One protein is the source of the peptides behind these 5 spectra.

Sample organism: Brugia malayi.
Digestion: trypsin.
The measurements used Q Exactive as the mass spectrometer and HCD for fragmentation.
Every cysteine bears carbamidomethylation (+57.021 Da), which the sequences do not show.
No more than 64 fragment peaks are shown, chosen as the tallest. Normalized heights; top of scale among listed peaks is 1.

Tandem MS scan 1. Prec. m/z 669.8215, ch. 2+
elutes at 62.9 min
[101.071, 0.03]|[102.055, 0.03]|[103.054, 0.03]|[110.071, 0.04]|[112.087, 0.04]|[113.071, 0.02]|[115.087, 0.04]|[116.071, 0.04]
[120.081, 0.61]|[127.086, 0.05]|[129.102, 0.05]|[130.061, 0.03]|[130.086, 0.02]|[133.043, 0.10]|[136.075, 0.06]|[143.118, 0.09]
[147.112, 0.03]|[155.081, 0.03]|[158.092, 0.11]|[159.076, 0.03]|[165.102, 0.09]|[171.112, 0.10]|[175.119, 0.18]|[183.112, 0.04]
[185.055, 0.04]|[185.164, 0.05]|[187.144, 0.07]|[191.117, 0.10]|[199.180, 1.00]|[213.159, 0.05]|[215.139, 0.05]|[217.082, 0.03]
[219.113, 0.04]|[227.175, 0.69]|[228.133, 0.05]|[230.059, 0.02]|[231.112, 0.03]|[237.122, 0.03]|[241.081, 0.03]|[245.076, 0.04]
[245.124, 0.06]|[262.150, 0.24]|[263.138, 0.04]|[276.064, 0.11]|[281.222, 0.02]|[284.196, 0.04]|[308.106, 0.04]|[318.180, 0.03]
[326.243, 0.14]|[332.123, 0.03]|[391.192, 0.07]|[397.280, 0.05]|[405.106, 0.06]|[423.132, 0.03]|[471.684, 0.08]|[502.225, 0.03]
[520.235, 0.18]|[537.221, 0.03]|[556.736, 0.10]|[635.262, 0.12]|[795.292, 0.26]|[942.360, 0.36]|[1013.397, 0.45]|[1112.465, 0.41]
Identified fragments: 175.12 y1 +R; 262.15 y2 +S; 391.19 y3 +E; 520.24 y4 +E; 635.26 y5 +D; 795.29 y6 +C; 942.36 y7 +F; 471.68 y7^2+; 1013.40 y8 +A; 1112.47 y9 +V; 556.74 y9^2+; 227.18 b2 +LI; 326.24 b3 +V; 397.28 b4 +A; 158.09 y1-NH3; 245.12 y2-NH3; 502.23 y4-H2O; 199.18 a2; 143.12 int(VA-CO); 171.11 int(VA); 185.16 int(IV-CO); 191.12 int(AF-CO); 213.16 int(IV); 217.08 int(ES); 219.11 int(AF); 245.08 int(DE); 276.06 int(CD); 284.20 int(IVA); 308.11 int(FC); 318.18 int(VAF); 405.11 int(CDE); 423.13 int(FCD); 102.06 immonium E; 112.09 immonium R-NH3; 120.08 immonium F; 133.04 immonium C(cam)
First choice: LIVAFCDEESR (confidence 0.99)

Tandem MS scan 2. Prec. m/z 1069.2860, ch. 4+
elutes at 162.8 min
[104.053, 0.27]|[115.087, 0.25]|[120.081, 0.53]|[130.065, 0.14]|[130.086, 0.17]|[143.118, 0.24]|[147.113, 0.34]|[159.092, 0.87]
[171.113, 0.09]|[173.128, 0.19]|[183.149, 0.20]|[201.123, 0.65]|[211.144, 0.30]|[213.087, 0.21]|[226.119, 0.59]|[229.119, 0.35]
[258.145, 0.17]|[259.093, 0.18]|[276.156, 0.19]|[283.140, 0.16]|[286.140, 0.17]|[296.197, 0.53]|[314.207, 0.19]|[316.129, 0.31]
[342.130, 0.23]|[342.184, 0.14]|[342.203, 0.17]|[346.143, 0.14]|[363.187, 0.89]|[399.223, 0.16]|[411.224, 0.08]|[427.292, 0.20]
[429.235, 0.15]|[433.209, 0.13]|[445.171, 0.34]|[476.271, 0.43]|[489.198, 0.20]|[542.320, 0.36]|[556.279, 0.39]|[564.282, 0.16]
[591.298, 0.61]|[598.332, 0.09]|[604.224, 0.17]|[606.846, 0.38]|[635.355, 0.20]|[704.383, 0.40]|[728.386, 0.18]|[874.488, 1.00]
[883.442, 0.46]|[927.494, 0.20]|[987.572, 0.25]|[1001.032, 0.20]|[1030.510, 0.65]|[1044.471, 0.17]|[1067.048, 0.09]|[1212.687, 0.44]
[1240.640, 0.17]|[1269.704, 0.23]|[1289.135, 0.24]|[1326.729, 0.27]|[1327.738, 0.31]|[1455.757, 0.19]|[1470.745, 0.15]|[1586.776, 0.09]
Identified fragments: 147.11 y1 +K; 276.16 y2 +E; 363.19 y3 +S; 476.27 y4 +I; 591.30 y5 +D; 704.38 y6 +I; 874.49 y8 +GL; 987.57 y9 +L; 1212.69 y11 +PQ; 606.85 y11^2+; 1269.70 y12 +G; 635.36 y12^2+; 1326.73 y13 +G; 1455.76 y14 +E; 728.39 y14^2+; 927.49 y18^2+; 1001.03 y19^2+ +F; 201.12 b2 +IS; 314.21 b3 +L; 427.29 b4 +I; 542.32 b5 +D; 883.44 b8 +PDE; 1030.51 b9 +F; 1240.64 b11 +PL; 1470.75 b13 +MV; 130.09 y1-NH3; 258.15 y2-H2O; 429.24 y8-NH3^2+; 598.33 y11-NH3^2+; 296.20 b3-H2O; 173.13 a2; 143.12 int(GI-CO); 171.11 int(GI); 183.15 int(PL-CO); 211.14 int(PL); 213.09 int(DP); 226.12 int(PQ); 229.12 int(ID); 259.09 int(EE); 283.14 int(GPQ); 286.14 int(GID); 316.13 int(WE); 342.13 int(PDE); 342.18 int(PLM); 342.20 int(LID); 346.14 int(MVD); 399.22 int(GIDI); 433.21 int(FGID); 445.17 int(WEE); 489.20 int(PDEF); 556.28 int(PLMVD); 104.05 immonium M; 120.08 immonium F; 159.09 immonium W; 1327.74 y13 M+1
First choice: ISLIDPDEFPLMVDIWEEMFGIDIEGGPQLGLIDISEK (confidence 0.99)

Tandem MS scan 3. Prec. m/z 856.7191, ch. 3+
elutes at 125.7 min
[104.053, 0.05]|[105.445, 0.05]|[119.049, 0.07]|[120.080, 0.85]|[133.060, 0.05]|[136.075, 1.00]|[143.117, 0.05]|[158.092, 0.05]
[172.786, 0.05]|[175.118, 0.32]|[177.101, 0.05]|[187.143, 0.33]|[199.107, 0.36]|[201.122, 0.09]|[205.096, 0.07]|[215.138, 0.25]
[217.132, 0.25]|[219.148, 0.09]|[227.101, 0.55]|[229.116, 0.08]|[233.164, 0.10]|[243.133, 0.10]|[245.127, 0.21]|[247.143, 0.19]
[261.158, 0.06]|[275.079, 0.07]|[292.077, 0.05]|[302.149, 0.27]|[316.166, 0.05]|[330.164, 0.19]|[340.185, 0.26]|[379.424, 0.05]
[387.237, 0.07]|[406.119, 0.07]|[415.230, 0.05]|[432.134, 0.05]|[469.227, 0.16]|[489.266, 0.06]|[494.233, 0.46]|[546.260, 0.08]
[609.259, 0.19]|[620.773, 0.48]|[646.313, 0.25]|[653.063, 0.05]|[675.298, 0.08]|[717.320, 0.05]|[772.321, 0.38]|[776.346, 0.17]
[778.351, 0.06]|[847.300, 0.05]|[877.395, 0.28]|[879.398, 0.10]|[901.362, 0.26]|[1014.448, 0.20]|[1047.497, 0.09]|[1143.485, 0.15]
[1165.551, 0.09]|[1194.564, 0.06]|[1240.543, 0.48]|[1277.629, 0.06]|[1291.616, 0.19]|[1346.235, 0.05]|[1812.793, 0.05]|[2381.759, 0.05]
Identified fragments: 175.12 y1 +R; 494.23 y4 +GFD; 609.26 y5 +D; 772.32 y6 +Y; 901.36 y7 +E; 1014.45 y8 +L; 1143.49 y9 +E; 1240.54 y10 +P; 620.77 y10^2+; 215.14 b2 +TL; 330.16 b3 +D; 717.32 b6 +INC; 158.09 y1-NH3; 778.35 y13-H2O^2+; 187.14 a2; 177.10 int(GF-CO); 199.11 int(PE-CO); 201.12 int(LD-CO); 205.10 int(GF); 227.10 int(PE); 229.12 int(LD); 233.16 int(FL-CO); 243.13 int(EL); 261.16 int(FL); 275.08 int(NC); 292.08 int(CM); 340.19 int(PEL); 406.12 int(NCM); 469.23 int(PELE); 104.05 immonium M; 120.08 immonium F; 136.08 immonium Y
First choice: TLDINCMFLGYPELEYDGFDR (confidence 0.99)

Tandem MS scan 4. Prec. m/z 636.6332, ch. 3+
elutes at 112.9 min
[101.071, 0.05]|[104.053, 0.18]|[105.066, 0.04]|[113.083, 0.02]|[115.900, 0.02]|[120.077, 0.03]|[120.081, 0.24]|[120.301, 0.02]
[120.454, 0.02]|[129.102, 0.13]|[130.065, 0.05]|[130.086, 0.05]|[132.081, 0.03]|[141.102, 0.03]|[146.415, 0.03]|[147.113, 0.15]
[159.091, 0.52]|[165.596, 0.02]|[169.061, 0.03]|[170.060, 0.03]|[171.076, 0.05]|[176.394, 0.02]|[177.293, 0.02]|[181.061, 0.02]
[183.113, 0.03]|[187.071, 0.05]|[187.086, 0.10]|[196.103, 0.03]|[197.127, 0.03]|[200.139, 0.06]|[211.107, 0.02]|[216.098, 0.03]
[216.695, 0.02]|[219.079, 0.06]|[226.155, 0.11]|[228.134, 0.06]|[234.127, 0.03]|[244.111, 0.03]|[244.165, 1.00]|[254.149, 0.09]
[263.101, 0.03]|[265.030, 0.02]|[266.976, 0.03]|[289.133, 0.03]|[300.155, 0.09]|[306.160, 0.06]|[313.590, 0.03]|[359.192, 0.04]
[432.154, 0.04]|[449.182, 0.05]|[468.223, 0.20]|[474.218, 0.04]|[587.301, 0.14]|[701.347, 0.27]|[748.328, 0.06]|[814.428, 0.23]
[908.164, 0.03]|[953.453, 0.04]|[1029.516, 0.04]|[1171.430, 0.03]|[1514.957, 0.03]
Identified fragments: 147.11 y1 +K; 244.17 y2 +P; 359.19 y3 +D; 474.22 y4 +D; 587.30 y5 +L; 701.35 y6 +N; 814.43 y7 +L; 1029.52 y9 +SQ; 187.07 b2 +EG; 300.16 b3 +I; 748.33 b6 +WFD; 129.10 y1-H2O; 130.09 y1-NH3; 226.16 y2-H2O; 169.06 b2-H2O; 468.22 b4-H2O; 200.14 int(LN-CO); 216.10 int(SQ); 219.08 int(MS); 228.13 int(LN); 263.10 int(FD); 449.18 int(WFD); 101.07 immonium Q; 104.05 immonium M; 120.08 immonium F; 159.09 immonium W
First choice: EGIWFDMSQLNLDDPK (confidence 0.99)

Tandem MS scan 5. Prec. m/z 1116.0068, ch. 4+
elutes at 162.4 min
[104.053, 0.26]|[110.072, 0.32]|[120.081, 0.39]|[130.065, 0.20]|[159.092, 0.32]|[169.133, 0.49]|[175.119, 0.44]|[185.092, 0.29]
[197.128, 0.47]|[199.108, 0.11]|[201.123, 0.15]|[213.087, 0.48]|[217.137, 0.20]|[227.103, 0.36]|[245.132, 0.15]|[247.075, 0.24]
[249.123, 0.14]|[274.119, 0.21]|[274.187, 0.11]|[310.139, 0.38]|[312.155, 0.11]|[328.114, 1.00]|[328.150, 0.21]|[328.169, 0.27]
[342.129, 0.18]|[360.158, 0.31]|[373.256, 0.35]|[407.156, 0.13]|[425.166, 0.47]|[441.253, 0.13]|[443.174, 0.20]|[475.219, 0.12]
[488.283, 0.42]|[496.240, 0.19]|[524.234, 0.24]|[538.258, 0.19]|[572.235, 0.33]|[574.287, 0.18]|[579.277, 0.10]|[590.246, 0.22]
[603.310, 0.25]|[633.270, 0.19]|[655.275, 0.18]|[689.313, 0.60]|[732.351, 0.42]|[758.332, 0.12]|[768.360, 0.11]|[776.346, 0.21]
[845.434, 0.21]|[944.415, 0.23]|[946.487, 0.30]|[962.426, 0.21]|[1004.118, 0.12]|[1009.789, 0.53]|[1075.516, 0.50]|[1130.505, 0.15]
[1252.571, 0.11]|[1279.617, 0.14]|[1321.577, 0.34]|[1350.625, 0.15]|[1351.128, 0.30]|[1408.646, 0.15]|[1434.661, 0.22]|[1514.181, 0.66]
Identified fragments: 175.12 y1 +R; 274.19 y2 +V; 373.26 y3 +V; 488.28 y4 +D; 603.31 y5 +D; 732.35 y6 +E; 845.43 y7 +L; 946.49 y8 +T; 1279.62 y11 +GFE; 1130.51 y19^2+; 1252.57 y21^2+ +MI; 1350.63 y23^2+ +PV; 1514.18 y26^2+ +PDD; 1009.79 y26^3+; 213.09 b2 +DP; 342.13 b3 +E; 443.17 b4 +T; 590.25 b5 +F; 689.31 b6 +V; 776.35 b7 +S; 962.43 b8 +W; 1075.52 b9 +L; 1321.58 b11 +MD; 1434.66 b12 +I; 425.17 b4-H2O; 572.24 b5-H2O; 758.33 b7-H2O; 944.42 b8-H2O; 185.09 a2; 169.13 int(PV-CO); 197.13 int(PV); 199.11 int(PE-CO); 217.14 int(LM-CO); 227.10 int(PE); 245.13 int(LM); 247.08 int(MD); 249.12 int(TF); 274.12 int(SW); 310.14 int(PET-H2O); 312.16 int(DPV); 328.11 int(PDD); 328.15 int(PET); 328.17 int(PVM); 360.16 int(LMD); 441.25 int(PVMI); 475.22 int(PETF); 524.23 int(PDDPV); 574.29 int(PETFV); 655.28 int(PDDPVM); 104.05 immonium M; 110.07 immonium H; 120.08 immonium F; 159.09 immonium W; 1351.13 y23^2+ M+1
First choice: DPETFVSWLMDIPDDPVMIINDEHDQEGFETLEDDVVR (confidence 0.99)

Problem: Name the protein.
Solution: Calsequestrin (bma-csq-1, A0A0H5SQK7).

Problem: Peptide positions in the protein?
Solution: TLDINCMFLGYPELEYDGFDR (24-44), DPETFVSWLMDIPDDPVMIINDEHDQEGFETLEDDVVR (139-176), LIVAFCDEESR (280-290), ISLIDPDEFPLMVDIWEEMFGIDIEGGPQLGLIDISEK (315-352), EGIWFDMSQLNLDDPK (353-368).

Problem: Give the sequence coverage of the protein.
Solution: Of the 419 residues in the protein, the peptides cover 124, or 30%.